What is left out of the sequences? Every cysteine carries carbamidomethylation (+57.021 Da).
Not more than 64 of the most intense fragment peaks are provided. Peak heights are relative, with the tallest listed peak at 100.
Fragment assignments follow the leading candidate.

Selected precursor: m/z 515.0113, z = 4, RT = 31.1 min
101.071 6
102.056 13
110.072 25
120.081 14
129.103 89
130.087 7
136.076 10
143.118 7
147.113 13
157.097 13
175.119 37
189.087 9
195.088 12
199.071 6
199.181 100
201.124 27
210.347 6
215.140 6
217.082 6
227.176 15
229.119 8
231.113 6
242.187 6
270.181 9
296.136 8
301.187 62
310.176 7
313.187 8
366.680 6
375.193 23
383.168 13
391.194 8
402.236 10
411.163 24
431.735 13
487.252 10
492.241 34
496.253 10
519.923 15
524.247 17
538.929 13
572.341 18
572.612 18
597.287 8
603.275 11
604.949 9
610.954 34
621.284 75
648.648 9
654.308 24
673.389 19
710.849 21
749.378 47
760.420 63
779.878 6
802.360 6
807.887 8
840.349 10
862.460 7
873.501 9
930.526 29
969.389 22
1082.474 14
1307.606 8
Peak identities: y1 175.12, y3 391.19, y4 492.24, y5 621.28, y6 749.38, y6++ 375.19, y7 862.46, y7++ 431.74, y8++ 496.25, y10++ 597.29, y11 1307.61, y11++ 654.31, y12++ 710.85, y13+++ 519.92, y14++ 807.89, y14+++ 538.93, y15+++ 572.61, y16+++ 610.95, y17+++ 648.65, b2 227.18, y5-H2O 603.28, y6-NH3++ 366.68, y8-H2O++ 487.25, a2 199.18, int(DT-CO) 189.09, int(GH) 195.09, int(DT-H2O) 199.07, int(ID-CO) 201.12, int(DT) 217.08, int(ID) 229.12, int(IK) 242.19, int(TGH) 296.14, int(DTGH) 411.16, immonium E 102.06, immonium H 110.07
Best hit: LIDTGHINSDEIKETTDR
Confidence in the match: near certain, 99%
Modified residues: none
Formula: C85H141N25O34
Matched intensity: 58%
Cleavages seen: 15 of 17

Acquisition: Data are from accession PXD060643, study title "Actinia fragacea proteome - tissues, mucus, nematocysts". Sample: Actinia fragacea. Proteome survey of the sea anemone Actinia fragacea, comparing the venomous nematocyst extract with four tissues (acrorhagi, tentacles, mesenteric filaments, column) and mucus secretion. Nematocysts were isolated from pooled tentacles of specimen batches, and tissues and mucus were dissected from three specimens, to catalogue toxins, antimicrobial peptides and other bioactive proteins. Recorded for this sample: extract: SDT buffer protein extract, trypsin digest. Proteins were digested with trypsin. Instrument and fragmentation method: Q Exactive HF, HCD.